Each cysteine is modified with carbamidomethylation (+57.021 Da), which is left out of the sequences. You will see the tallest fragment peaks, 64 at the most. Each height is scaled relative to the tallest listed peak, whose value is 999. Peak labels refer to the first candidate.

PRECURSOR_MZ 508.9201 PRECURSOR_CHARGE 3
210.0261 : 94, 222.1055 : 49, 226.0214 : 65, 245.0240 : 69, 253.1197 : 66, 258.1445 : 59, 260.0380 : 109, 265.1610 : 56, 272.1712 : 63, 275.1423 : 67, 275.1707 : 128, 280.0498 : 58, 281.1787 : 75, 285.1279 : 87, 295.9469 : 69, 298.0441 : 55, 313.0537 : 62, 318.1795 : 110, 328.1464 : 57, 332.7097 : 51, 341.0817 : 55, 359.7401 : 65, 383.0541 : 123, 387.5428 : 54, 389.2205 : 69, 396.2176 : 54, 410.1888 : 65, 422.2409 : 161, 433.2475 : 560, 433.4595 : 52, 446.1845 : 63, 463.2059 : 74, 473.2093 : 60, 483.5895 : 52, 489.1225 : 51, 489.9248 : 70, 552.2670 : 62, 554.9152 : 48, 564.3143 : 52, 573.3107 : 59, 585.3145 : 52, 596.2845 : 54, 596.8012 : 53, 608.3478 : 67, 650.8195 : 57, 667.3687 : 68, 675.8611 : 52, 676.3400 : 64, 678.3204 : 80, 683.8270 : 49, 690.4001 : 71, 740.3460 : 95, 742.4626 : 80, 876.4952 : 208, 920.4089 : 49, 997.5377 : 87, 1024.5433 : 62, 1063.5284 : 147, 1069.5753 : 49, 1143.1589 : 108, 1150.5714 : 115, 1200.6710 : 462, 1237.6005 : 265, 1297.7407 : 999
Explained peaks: y12 = 1237.60, y10 = 1063.53, y11 = 1150.57, y4 = 318.18
Matches: {"SSISSFHNSIFGGGK": "90%"}
Modified residues: none | Molecular formula: C67H101N19O22 | Calculated mass: 1523.7369 Da | Precursor error: +1.1 ppm | Intensity explained: 10% | Cleavages seen: 4 of 14 | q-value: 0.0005 | Protein match: Serine/threonine-protein kinase Haspin homolog ALK2 (ALK2, P32789) | Organism: Saccharomyces cerevisiae | Neutral mass: 1523.738 Da | Stretches of unproven order: S1-I3, F6-F11, G12-K15

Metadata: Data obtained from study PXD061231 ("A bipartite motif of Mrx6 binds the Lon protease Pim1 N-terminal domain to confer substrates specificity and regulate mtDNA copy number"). Species sampled: Saccharomyces cerevisiae. Proteins were digested with trypsin. Which instrument? impact II. Processing: isotope clusters collapsed and converted to charge 1; other peaks left as measured.